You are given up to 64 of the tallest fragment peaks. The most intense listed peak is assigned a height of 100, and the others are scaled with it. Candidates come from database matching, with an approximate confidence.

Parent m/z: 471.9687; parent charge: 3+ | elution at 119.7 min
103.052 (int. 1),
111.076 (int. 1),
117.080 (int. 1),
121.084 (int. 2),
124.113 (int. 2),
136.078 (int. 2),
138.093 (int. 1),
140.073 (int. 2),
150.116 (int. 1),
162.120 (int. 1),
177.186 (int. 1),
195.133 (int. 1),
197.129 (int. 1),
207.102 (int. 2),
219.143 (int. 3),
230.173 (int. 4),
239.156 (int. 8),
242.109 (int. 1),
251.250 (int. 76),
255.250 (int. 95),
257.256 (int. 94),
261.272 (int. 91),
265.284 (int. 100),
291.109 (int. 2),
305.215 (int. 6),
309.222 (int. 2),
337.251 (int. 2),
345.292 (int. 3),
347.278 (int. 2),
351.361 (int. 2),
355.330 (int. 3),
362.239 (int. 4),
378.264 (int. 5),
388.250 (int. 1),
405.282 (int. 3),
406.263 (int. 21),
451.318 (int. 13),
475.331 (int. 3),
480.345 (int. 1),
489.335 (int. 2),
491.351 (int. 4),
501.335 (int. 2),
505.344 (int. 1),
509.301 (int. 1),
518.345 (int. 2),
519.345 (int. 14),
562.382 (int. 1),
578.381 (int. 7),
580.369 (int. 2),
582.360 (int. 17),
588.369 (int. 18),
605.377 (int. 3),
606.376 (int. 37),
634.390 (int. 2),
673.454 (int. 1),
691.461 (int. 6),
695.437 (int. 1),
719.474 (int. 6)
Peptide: [TMTpro]-TISLIMK[TMTpro] (0.99)
PTMs: a TMTpro tag on the N-terminus and a TMTpro tag on K7
Molecular formula: C52[13C]14H118N10[15N]4O16S
Error: -5.6 ppm
Bond coverage: 6 of 6
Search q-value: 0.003
Observed mass: 1412.884 Da
Fragment annotation: {"305.215": "whole tag", "378.264": "a1", "406.263": "b1", "451.318": "y1", "491.351": "a2", "501.335": "b2-H2O", "519.345": "b2", "578.381": "a3", "582.360": "y2", "588.369": "b3-H2O", "606.376": "b3", "695.437": "y3"}

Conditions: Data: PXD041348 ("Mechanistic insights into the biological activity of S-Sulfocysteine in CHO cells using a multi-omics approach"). The sample under study is from Cricetulus griseus. Experimental condition: run type: fraction series; strain: CHO-K1 GS; material: cells; extract: tryptic peptides, high pH reversed-phase fraction; fraction: fraction 4. Digest: trypsin. The instrument used was timsTOF Pro.